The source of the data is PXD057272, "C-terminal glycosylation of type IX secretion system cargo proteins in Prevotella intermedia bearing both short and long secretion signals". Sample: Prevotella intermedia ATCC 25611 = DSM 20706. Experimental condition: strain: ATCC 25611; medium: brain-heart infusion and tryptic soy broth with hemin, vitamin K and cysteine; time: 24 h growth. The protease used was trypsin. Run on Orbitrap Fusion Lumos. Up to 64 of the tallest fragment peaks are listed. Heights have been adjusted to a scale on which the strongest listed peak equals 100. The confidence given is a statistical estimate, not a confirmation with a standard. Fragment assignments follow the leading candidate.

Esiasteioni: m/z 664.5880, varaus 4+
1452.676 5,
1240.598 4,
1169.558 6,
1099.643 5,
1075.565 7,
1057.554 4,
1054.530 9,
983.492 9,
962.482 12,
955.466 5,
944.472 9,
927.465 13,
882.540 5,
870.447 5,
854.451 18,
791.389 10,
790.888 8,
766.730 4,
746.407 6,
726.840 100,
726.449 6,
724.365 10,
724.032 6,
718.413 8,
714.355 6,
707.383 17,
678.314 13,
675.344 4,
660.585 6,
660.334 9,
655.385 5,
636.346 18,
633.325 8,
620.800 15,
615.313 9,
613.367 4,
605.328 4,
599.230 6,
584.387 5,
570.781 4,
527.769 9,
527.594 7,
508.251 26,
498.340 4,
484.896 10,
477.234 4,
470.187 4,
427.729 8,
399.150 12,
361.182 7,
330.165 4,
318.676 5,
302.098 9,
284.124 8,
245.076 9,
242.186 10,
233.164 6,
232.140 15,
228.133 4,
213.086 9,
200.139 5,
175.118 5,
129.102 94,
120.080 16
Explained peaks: 175.118 = y1 | 232.140 = y2 | 361.182 = y3 | 508.251 = y4 | 636.346 = y5 | 318.676 = y5²⁺ | 707.383 = y6 | 854.451 = y7 | 427.729 = y7²⁺ | 983.492 = y8 | 1054.530 = y9 | 527.769 = y9²⁺ | 1169.558 = y10 | 1240.598 = y11 | 620.800 = y11²⁺ | 678.314 = y12²⁺ | 1452.676 = y13 | 726.840 = y13²⁺ | 484.896 = y13³⁺ | 790.888 = y14²⁺ | 527.594 = y14³⁺ | 955.466 = y17²⁺ | 724.032 = y19³⁺ | 766.730 = y20³⁺ | 245.076 = b2 | 633.325 = b5 | 746.407 = b6 | 962.482 = b8 | 1075.565 = b9 | 615.313 = b5-H2O | 944.472 = b8-H2O | 1057.554 = b9-H2O | 330.165 = a3 | 605.328 = a5 | 718.413 = a6 | 660.334 = precursor-NH3⁴⁺ | 200.139 = internal-AK | 213.086 = internal-PD | 242.186 = internal-LK | 284.124 = internal-PDA | 399.150 = internal-PDAD | 470.187 = internal-PDADA | 477.234 = internal-FITD | 599.230 = internal-PDADAE | 120.080 = immonium F | 660.585 = precursor-NH3⁴⁺+i | 724.365 = y19³⁺+i | 791.389 = y14²⁺+i
Possible identities: {"EDLKFITDIKPDADAEFAKFEGR": "99%"}
Error: +0.0 ppm | Matched intensity: 74% | Bonds covered: 20 of 22 | Precursor neutral mass: 2654.323 Da
Another precursor seems to contribute: DGEVGGVFSSAFR (2+), giving 302.098 = b3 | 714.355 = y6 | 870.447 = y8 | 927.465 = y9